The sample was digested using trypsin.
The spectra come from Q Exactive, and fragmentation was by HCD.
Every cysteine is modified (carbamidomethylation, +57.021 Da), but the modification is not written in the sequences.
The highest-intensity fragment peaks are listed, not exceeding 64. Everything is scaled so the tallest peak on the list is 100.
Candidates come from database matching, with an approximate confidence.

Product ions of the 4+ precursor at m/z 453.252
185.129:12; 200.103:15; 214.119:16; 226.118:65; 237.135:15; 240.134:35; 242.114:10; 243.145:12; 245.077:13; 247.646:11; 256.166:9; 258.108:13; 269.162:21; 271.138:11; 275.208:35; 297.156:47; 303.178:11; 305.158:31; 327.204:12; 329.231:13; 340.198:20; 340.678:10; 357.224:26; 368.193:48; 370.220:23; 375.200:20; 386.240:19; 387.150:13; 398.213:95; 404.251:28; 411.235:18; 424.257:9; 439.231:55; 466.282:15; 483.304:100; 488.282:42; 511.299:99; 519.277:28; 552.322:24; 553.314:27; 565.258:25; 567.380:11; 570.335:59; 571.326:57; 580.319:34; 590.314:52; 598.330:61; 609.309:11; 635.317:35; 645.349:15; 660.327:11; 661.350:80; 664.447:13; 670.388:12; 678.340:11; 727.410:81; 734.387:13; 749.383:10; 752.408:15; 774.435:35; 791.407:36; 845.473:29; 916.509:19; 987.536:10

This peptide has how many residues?
Its length is 19 residues.

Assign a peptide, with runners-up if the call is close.
- RPSGLSPGAAAALAADEKK - confident, 99%

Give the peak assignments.
185.129: int(AL), 200.103: int(GAA), 214.119: int(AAA), 226.118: int(PGA), 237.135: b2-NH3, 242.114: int(PSG), 245.077: int(DE), 256.166: int(AAL), 258.108: int(AAD), 271.138: int(GAAA), 275.208: y2, 297.156: int(PGAA), 327.204: int(AAAL), 368.193: b8-NH3(2+), 370.220: a4, 386.240: y3-H2O, 387.150: int(AADE), 398.213: b4, 404.251: y3, 439.231: b10-NH3(2+), 483.304: a5, 511.299: b5, 519.277: y4, 570.335: a6, 580.319: b6-H2O, 590.314: y5, 598.330: b6, 661.350: y6, 734.387: b8-H2O, 752.408: b8, 774.435: y7, 845.473: y8, 916.509: y9
Probably mixed in: RSLHDAICMVR, charge 3, m/z 453.23; its peaks: 357.224: b3, 565.258: y4, 609.309: b5, 678.340: y5, 749.383: y6